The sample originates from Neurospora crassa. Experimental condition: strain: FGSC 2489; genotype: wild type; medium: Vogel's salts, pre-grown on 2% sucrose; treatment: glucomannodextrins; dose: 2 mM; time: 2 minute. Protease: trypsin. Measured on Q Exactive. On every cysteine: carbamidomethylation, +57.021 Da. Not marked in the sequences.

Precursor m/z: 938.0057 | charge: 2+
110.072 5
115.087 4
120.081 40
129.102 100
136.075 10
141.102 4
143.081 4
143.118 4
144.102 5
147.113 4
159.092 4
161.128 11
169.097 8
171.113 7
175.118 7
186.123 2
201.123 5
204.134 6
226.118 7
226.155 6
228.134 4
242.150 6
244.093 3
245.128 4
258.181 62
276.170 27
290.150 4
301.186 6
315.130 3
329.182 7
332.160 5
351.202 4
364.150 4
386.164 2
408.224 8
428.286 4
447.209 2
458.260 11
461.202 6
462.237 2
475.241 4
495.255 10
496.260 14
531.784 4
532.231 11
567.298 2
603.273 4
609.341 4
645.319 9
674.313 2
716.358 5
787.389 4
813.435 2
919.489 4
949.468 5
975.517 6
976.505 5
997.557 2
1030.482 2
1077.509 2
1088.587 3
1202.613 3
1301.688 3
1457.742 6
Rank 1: unknown
Precursor neutral mass: 1873.997 Da